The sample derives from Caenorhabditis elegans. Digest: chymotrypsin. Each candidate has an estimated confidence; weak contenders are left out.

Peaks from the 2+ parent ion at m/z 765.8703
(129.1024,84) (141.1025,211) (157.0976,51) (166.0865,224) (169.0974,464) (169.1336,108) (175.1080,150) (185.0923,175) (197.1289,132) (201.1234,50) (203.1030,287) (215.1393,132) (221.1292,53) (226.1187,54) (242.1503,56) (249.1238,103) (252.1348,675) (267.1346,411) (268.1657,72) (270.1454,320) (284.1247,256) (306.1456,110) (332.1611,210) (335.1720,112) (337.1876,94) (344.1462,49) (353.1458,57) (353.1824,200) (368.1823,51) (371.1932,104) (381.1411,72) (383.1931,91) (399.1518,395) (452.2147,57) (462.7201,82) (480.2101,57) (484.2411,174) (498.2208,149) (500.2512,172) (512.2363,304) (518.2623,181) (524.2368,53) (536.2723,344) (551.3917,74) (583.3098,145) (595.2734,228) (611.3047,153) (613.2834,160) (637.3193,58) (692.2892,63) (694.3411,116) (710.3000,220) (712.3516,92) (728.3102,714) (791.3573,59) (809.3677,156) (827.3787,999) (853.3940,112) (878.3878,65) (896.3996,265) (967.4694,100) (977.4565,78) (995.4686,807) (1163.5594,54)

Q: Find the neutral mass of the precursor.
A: It comes to 1529.726 Da, via (m/z − 1.00728) × 2.

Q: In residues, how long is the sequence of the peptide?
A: Residues: 15.

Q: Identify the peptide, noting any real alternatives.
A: VPADDLTDPAPATTF
Match probability: 99%
Other candidates: none close

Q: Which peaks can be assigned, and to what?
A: y1 at 166.0865, a2 at 169.1336, b2 at 197.1289, y2-H2O at 249.1238, int PAT-H2O at 252.1348, y2 at 267.1346, b3 at 268.1657, int PAT at 270.1454, int PAD at 284.1247, int PAPA at 337.1876, int DDL at 344.1462, y3 at 368.1823, int PATT at 371.1932, b4 at 383.1931, int PADD at 399.1518, b5-H2O at 480.2101, b5 at 498.2208, int PADDL at 512.2363, y5-H2O at 518.2623, y5 at 536.2723, a6 at 583.3098, b6 at 611.3047, int PADDLT at 613.2834, b7-H2O at 694.3411, b7 at 712.3516, b8-H2O at 809.3677, b8 at 827.3787, a10 at 967.4694, b10-H2O at 977.4565, b10 at 995.4686, b12 at 1163.5594

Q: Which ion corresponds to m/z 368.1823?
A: The peak at m/z 368.1823 belongs to y3, i.e. the last 3 residues (TTF), charge 1+.

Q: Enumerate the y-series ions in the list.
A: y1, y2, y3 and y5.